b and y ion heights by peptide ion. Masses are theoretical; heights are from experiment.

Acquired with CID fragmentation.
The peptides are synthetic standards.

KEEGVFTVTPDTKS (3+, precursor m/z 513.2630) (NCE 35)
234.145 = 2 (y2), 258.145 = 1 (b2), 274.140 = 32 (y5++), 324.664 = 27 (y6++), 335.193 = 14 (y3)
374.198 = 5 (y7++), 387.187 = 8 (b3), 396.200 = 14 (b7++), 424.722 = 9 (y8++), 444.209 = 1 (b4)
445.735 = 22 (b8++), 450.219 = 4 (y4), 496.258 = 88 (b9++), 498.256 = 13 (y9++), 543.277 = 16 (b5)
544.785 = 2 (b10++), 547.272 = 100 (y5), 547.790 = 25 (y10++), 602.298 = 2 (b11++), 640.822 = 2 (y12++)
648.320 = 78 (y6), 652.822 = 5 (b12++), 690.346 = 9 (b6), 705.343 = 6 (y13++), 716.870 = 42 (b13++)
747.388 = 10 (y7), 791.393 = 14 (b7), 848.436 = 3 (y8), 890.462 = 15 (b8), 991.509 = 8 (b9)

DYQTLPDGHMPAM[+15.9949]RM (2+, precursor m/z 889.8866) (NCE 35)
407.156 = 2 (b3), 473.706 = 2 (y8++), 508.204 = 7 (b4), 579.746 = 4 (y10++), 621.288 = 33 (b5)
628.274 = 1 (b11++), 636.288 = 4 (y11++), 686.812 = 4 (y12++), 718.341 = 5 (b6), 750.841 = 5 (y13++)
752.325 = 10 (y6), 815.361 = 14 (b14++), 832.373 = 35 (y14++), 833.368 = 4 (b7), 946.406 = 17 (y8)
1027.448 = 7 (b9), 1061.432 = 1 (y9), 1158.485 = 100 (y10), 1271.569 = 4 (y11), 1372.617 = 3 (y12)

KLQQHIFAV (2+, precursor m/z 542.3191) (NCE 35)
189.123 = 5 (y2), 242.186 = 2 (b2), 318.185 = 4 (b5++), 336.192 = 12 (y3), 357.700 = 2 (y6++)
370.245 = 4 (b3), 374.727 = 20 (b6++), 448.261 = 58 (b7++), 449.276 = 24 (y4), 478.272 = 3 (y8++)
483.780 = 100 (b8++), 498.303 = 5 (b4), 586.335 = 5 (y5), 635.362 = 16 (b5), 714.393 = 3 (y6)
748.446 = 41 (b6), 842.452 = 3 (y7), 895.515 = 12 (b7), 955.536 = 4 (y8), 966.552 = 2 (b8)

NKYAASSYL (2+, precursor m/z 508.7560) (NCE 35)
243.145 = 26 (b2), 295.165 = 56 (y2), 361.677 = 5 (b7++), 382.197 = 27 (y3), 406.208 = 13 (b3)
443.209 = 45 (b8++), 451.735 = 16 (y8++), 469.229 = 71 (y4), 477.246 = 77 (b4), 540.266 = 51 (y5)
548.283 = 97 (b5), 611.304 = 13 (y6), 635.315 = 49 (b6), 722.347 = 58 (b7), 774.367 = 86 (y7)
885.410 = 100 (b8), 902.462 = 3 (y8)

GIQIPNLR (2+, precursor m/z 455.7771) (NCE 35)
171.113 = 9 (b2), 250.153 = 4 (y4++), 299.171 = 41 (b3), 370.724 = 100 (y6++), 402.246 = 2 (y3)
412.255 = 60 (b4), 499.299 = 100 (y4), 509.308 = 2 (b5), 612.383 = 50 (y5), 736.435 = 2 (b7)
740.441 = 22 (y6)

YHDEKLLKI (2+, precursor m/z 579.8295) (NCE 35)
260.197 = 8 (y2), 273.103 = 2 (b4++), 301.130 = 33 (b2), 372.255 = 1 (y6++), 373.281 = 3 (y3)
416.156 = 10 (b3), 450.235 = 5 (b7++), 486.365 = 9 (y4), 498.298 = 29 (y8++), 514.282 = 100 (b8++)
545.199 = 10 (b4), 614.460 = 5 (y5), 673.294 = 3 (b5), 743.503 = 9 (y6), 786.378 = 4 (b6)
858.529 = 33 (y7), 899.462 = 23 (b7), 1027.557 = 1 (b8)

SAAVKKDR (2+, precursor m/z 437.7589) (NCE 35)
159.076 = 24 (b2), 175.119 = 56 (y1), 230.114 = 50 (b3), 273.672 = 10 (y4++), 290.146 = 11 (y2)
323.206 = 22 (y5++), 329.182 = 19 (b4), 358.724 = 100 (y6++), 394.243 = 24 (y7++), 418.241 = 64 (y3)
457.277 = 3 (b5), 546.336 = 83 (y4), 585.372 = 6 (b6), 645.404 = 28 (y5), 700.399 = 44 (b7)
716.441 = 18 (y6)